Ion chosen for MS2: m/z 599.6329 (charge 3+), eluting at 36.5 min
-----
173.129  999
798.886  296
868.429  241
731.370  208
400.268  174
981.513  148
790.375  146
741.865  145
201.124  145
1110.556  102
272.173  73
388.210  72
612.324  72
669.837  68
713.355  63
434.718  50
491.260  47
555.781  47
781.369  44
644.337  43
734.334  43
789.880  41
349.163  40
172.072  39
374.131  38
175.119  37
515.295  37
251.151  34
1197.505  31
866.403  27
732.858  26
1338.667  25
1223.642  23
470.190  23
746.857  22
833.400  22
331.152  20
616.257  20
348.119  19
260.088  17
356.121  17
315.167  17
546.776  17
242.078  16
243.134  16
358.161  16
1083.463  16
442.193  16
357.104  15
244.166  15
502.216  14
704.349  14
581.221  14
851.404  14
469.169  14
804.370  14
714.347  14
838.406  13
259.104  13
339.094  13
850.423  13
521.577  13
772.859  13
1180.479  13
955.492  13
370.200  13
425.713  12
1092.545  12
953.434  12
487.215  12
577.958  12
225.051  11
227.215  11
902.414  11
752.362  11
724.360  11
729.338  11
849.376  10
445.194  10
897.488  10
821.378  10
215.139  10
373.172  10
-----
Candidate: SINGSDLELHSEDKPR - secure
Mods: none
Chemical formula: C74H121N23O29
Theoretical neutral mass: 1795.8701 Da
Precursor error: +3.8 ppm
Explained intensity: 84%
Cleavages seen: 14 of 15
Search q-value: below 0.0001
Protein's organism: Danio rerio
Observed mass: 1795.877 Da
Stretches of unproven order: S1-I2
Explained peaks:
y1	175.119
y2	272.173
y3	400.268
y4	515.295
y5	644.337
y6	731.370
y7	868.429
y7²⁺	434.718
y8	981.513
y8²⁺	491.260
y9	1110.556
y9²⁺	555.781
y10	1223.642
y10²⁺	612.324
y11	1338.667
y11²⁺	669.837
y12²⁺	713.355
y13²⁺	741.865
y14²⁺	798.886
b2	201.124
b3	315.167
y6-NH3	714.347
y7-H2O	850.423
y7-NH3	851.404
y7-H2O²⁺	425.713
y9-H2O	1092.545
y9-H2O²⁺	546.776
y12-H2O²⁺	704.349
y13-H2O²⁺	732.858
y14-H2O²⁺	789.880
y14-NH3²⁺	790.375
b5-NH3	442.193
a2	173.129
NG internal	172.072
LE-CO internal	215.139
GSD-H2O internal	242.078
LE internal	243.134
LH internal	251.151
NGS internal	259.104
GSD internal	260.088
DLE internal	358.161
EDK internal	373.172
NGSD internal	374.131
SDLE internal	445.194
HSED internal	469.169

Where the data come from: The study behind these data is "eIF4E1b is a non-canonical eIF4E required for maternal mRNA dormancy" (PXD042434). Sample organism: Danio rerio. Enzyme used for proteolysis: trypsin. The spectra were recorded with HCD fragmentation.